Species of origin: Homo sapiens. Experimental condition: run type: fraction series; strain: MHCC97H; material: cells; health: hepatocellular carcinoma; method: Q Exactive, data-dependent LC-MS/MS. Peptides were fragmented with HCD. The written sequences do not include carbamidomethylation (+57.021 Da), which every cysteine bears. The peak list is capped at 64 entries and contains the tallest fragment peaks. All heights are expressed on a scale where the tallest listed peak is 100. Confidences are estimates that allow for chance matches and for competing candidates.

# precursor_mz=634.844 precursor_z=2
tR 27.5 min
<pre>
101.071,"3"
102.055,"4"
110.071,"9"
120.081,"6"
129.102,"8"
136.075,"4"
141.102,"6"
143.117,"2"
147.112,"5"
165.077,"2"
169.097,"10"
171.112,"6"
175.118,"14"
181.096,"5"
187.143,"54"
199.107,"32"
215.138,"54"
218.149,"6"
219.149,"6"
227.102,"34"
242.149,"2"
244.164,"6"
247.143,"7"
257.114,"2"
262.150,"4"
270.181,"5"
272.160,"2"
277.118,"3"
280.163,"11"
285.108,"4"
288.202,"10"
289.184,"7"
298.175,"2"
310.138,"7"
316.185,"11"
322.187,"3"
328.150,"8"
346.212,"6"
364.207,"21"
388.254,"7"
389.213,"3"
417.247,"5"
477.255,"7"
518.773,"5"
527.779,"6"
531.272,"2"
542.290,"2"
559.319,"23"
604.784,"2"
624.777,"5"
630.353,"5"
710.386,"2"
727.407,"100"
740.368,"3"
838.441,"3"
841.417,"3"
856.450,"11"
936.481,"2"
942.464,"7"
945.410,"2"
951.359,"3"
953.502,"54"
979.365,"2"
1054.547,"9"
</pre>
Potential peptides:
1. TLTPEPAPSLSR (confidence 99%)
Elemental formula: C55H93N15O19 | Intensity explained: 75% | Stretches of unproven order: T1-L2, P8-L10
Peak annotations:
- imm E, 102.055
- internal PA-CO, 141.102
- internal PA, 169.097
- internal TP-CO, 171.112
- y1, 175.118
- internal TP-H2O, 181.096
- a2, 187.143
- internal TP, 199.107
- b2, 215.138
- internal PE, 227.102
- y2, 262.150
- b3-H2O, 298.175
- internal TPE-H2O, 310.138
- b3, 316.185
- internal TPE, 328.150
- y7 2+, 364.207
- y9 2+, 477.255
- y10-H2O 2+, 518.773
- y10 2+, 527.779
- y5, 559.319
- y6, 630.353
- y7-NH3, 710.386
- y7, 727.407
- y8-H2O, 838.441
- y8, 856.450
- y9-NH3, 936.481
- y9, 953.502
- y10, 1054.547